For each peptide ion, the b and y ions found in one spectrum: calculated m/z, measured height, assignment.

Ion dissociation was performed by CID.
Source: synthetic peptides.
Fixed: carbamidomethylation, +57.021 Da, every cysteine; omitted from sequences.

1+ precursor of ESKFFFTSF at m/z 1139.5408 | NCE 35
974.462 Th / 100 "b8+"
786.382 Th / 81 "b6+"
887.430 Th / 79 "b7+"
923.466 Th / 66 "y7+"
639.314 Th / 48 "b5+"
1010.498 Th / 38 "y8+"
492.245 Th / 31 "b4+"
795.371 Th / 14 "y6+"
648.303 Th / 8 "y5+"
345.177 Th / 4 "b3+"
501.234 Th / 4 "y4+"
354.166 Th / 2 "y3+"

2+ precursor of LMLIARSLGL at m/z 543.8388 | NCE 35
478.292 Th / 100 "b9++"
842.546 Th / 85 "y8+"
616.378 Th / 56 "y6+"
729.462 Th / 49 "y7+"
898.554 Th / 48 "b8+"
358.216 Th / 30 "b3+"
245.132 Th / 29 "b2+"
421.777 Th / 28 "y8++"
955.576 Th / 25 "b9+"
471.300 Th / 22 "b4+"
487.297 Th / 19 "y9++"
189.123 Th / 12 "y2+"
449.781 Th / 11 "b8++"
698.438 Th / 8 "b6+"
785.470 Th / 7 "b7+"
389.239 Th / 5 "y4+"
973.586 Th / 5 "y9+"
302.207 Th / 4 "y3+"
393.239 Th / 3 "b7++"
365.235 Th / 2 "y7++"

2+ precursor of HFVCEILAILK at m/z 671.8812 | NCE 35
1058.628 Th / 100 "y9+"
959.559 Th / 40 "y8+"
285.135 Th / 39 "b2+"
1205.696 Th / 30 "y10+"
1083.566 Th / 27 "b9+"
970.482 Th / 26 "b8+"
485.744 Th / 12 "b8++"
1196.650 Th / 11 "b10+"
786.360 Th / 10 "b6+"
450.226 Th / 9 "b7++"
799.529 Th / 9 "y7+"
899.444 Th / 9 "b7+"
260.197 Th / 8 "y2+"
557.402 Th / 7 "y5+"
384.203 Th / 6 "b3+"
444.318 Th / 6 "y4+"
373.281 Th / 5 "y3+"
603.352 Th / 5 "y10++"
542.286 Th / 4 "b9++"
544.234 Th / 4 "b4+"
393.684 Th / 3 "b6++"
480.283 Th / 2 "y8++"

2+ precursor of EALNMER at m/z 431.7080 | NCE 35
304.162 Th / 100 "y2+"
549.245 Th / 80 "y4+"
331.668 Th / 58 "y5++"
175.119 Th / 50 "y1+"
662.329 Th / 22 "y5+"
435.202 Th / 15 "y3+"
314.171 Th / 10 "b3+"
201.087 Th / 8 "b2+"
275.126 Th / 8 "y4++"
688.297 Th / 8 "b6+"
367.187 Th / 5 "y6++"
733.366 Th / 5 "y6+"
559.254 Th / 2 "b5+"

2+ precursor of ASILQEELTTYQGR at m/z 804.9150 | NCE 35
725.358 Th / 100 "y6+"
624.310 Th / 79 "y5+"
523.262 Th / 75 "y4+"
967.484 Th / 48 "y8+"
1096.527 Th / 48 "y9+"
838.442 Th / 38 "y7+"
884.472 Th / 33 "b8+"
1224.585 Th / 31 "y10+"
360.199 Th / 28 "y3+"
985.520 Th / 25 "b9+"
771.388 Th / 18 "b7+"
1377.690 Th / 16 "b12+"
642.346 Th / 13 "b6+"
669.338 Th / 12 "y11++"
1086.568 Th / 12 "b10+"
513.303 Th / 10 "b5+"
1249.631 Th / 10 "b11+"
385.245 Th / 9 "b4+"
1337.670 Th / 7 "y11+"
1434.711 Th / 7 "b13+"
232.140 Th / 6 "y2+"
769.396 Th / 6 "y13++"
272.160 Th / 3 "b3+"
612.796 Th / 3 "y10++"
548.767 Th / 1 "y9++"

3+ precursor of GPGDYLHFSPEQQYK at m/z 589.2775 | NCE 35
806.376 Th / 100 "y13++"
792.389 Th / 21 "y6+"
487.722 Th / 15 "b9++"
396.698 Th / 14 "y6++"
720.351 Th / 13 "y11++"
777.865 Th / 9 "y12++"
879.421 Th / 8 "y7+"
582.278 Th / 7 "y9++"
638.820 Th / 7 "y10++"
327.130 Th / 5 "b4+"
740.336 Th / 4 "b7+"
974.437 Th / 4 "b9+"
1026.489 Th / 4 "y8+"
444.206 Th / 3 "b8++"
566.293 Th / 3 "y4+"
370.672 Th / 2 "b7++"
440.214 Th / 2 "y7++"
490.193 Th / 2 "b5+"
513.748 Th / 2 "y8++"
695.336 Th / 2 "y5+"
810.360 Th / 2 "b14++"
600.770 Th / 1 "b11++"
728.828 Th / 1 "b13++"
887.405 Th / 1 "b8+"

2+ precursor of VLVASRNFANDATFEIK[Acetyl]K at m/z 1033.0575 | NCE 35
1187.617 Th / 100 "b11+"
878.498 Th / 69 "y7+"
1635.812 Th / 49 "b15+"
1748.897 Th / 40 "b16+"
958.547 Th / 33 "b9+"
1258.654 Th / 26 "b12+"
1359.702 Th / 23 "b13+"
960.005 Th / 21 "b17++"
1506.770 Th / 20 "b14+"
887.510 Th / 19 "b8+"
706.413 Th / 17 "y5+"
807.461 Th / 17 "y6+"
1072.590 Th / 16 "b10+"
317.218 Th / 15 "y2+"
430.302 Th / 15 "y3+"
559.345 Th / 13 "y4+"
993.525 Th / 12 "y8+"
877.447 Th / 11 "y15++"
1178.605 Th / 11 "y10+"
926.981 Th / 8 "y16++"
1107.568 Th / 7 "y9+"
1439.717 Th / 7 "y12+"
1919.002 Th / 7 "b17+"
626.398 Th / 6 "b6+"
1325.674 Th / 6 "y11+"
594.312 Th / 5 "b11++"
740.441 Th / 5 "b7+"
798.412 Th / 5 "y13++"
841.928 Th / 5 "y14++"
629.831 Th / 4 "b12++"
312.228 Th / 3 "b3+"
680.354 Th / 3 "b13++"
818.410 Th / 3 "b15++"
383.265 Th / 2 "b4+"
470.297 Th / 2 "b5+"
720.362 Th / 2 "y12++"
753.889 Th / 2 "b14++"
874.952 Th / 2 "b16++"
1682.850 Th / 2 "y14+"